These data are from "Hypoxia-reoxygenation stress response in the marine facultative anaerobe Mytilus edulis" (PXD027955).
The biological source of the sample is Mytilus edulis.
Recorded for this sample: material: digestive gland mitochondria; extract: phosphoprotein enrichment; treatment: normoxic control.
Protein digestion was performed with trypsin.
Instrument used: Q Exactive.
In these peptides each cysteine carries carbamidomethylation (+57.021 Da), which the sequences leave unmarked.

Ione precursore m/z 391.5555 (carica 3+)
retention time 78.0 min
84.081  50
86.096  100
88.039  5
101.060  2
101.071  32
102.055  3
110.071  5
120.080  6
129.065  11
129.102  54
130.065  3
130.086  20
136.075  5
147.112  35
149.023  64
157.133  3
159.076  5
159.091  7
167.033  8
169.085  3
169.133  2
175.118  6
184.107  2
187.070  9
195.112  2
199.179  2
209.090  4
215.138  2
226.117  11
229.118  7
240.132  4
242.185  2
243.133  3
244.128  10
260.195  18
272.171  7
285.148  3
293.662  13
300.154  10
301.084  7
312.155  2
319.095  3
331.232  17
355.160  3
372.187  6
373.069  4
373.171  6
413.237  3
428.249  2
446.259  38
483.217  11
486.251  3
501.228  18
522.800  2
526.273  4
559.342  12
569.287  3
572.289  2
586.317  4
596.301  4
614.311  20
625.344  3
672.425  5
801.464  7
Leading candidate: GADKELLDALK
Match confidence: 99%
Modified residues: none
Elemental formula: C51H89N13O18
Matched intensity: 74%
Backbone bonds with an ion: 8 of 10
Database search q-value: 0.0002
Taxon: Mytilus edulis
Order not shown by the fragments: G1-A2, D3-K4
Matched peaks: 147.112 is y1 +K | 260.195 is y2 +L | 331.232 is y3 +A | 446.259 is y4 +D | 559.342 is y5 +L | 672.425 is y6 +L | 801.464 is y7 +E | 522.800 is y9²⁺ +DK | 129.065 is b2 +GA | 372.187 is b4 +DK | 501.228 is b5 +E | 614.311 is b6 +L | 129.102 is y1-H2O | 130.086 is y1-NH3 | 242.185 is y2-H2O | 428.249 is y4-H2O | 355.160 is b4-NH3 | 483.217 is b5-H2O | 596.301 is b6-H2O | 101.071 is a2 | 586.317 is a6 | 159.076 is internal AD-CO | 187.070 is internal AD | 215.138 is internal EL-CO | 229.118 is internal LD | 243.133 is internal EL | 244.128 is internal DK | 300.154 is internal LDA | 373.171 is internal DKE | 413.237 is internal LLDA | 486.251 is internal DKEL | 84.081 is immonium K-NH3 | 86.096 is immonium L/I | 88.039 is immonium D | 102.055 is immonium E